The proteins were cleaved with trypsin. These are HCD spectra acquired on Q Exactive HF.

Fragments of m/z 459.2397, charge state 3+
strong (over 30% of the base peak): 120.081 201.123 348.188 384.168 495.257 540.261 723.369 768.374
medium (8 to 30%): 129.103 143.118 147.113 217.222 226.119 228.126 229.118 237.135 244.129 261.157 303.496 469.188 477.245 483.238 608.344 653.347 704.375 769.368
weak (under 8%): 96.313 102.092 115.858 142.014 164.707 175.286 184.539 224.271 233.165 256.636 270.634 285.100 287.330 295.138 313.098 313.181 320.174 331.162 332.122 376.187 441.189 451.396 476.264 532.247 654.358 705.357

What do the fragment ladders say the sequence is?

The precursor ion at m/z 459.2397 carries charge 3+, so its neutral mass is 1374.697 Da.

y series | from C-terminus | start H2O + H+ (19.018):
y1 147.113: +128.095 = K
y2 261.157: +114.044 = N
y3 348.188: +87.031 = S
y4 495.257: +147.069 = F
y5 608.344: +113.087 = L/I
y6 723.369: +115.025 = D
Intact peptide (MH+) less the final y ion: 652.34 = an unassigned stretch

The b series is read from the N-terminus and starts from a proton (1.007):
b2 237.135: +236.128 = possibly H + V
b3 384.168: +147.033 = M(+15.99)
b4 483.238: +99.070 = V
b5 540.261: +57.023 = G
b6 653.347: +113.086 = L/I
b7 768.374: +115.027 = D

These singly charged ions give only part of the sequence: <gap 236.128>M(+15.99)VGLDLFSNK. L is written for L/I.

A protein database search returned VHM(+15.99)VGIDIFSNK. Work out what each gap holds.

236.128 = VH (calculated 236.127)
Its calculated mass is 1374.697 Da, and the precursor gives 1374.697.

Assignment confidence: high
Peak labels: [(495.257, "y4+"), (540.261, "b5+"), (348.188, "y3+"), (723.369, "y6+"), (384.168, "b3+"), (768.374, "b7+"), (120.081, "imm. F"), (201.123, "int ID-CO"), (237.135, "b2+"), (261.157, "y2+"), (129.103, "y1-H2O+"), (608.344, "y5+"), (653.347, "b6+"), (229.118, "int ID"), (147.113, "y1+"), (704.375, "b7-CH4SO+"), (483.238, "b4+"), (244.129, "y2-NH3+"), (477.245, "y4-H2O+"), (476.264, "b5-CH4SO+"), (705.357, "y6-H2O+"), (331.162, "y3-NH3+"), (285.100, "int HM(+15.99)"), (270.634, "b5++"), (441.189, "int HM(+15.99)VG"), (320.174, "b3-CH4SO+"), (376.187, "int DIF")]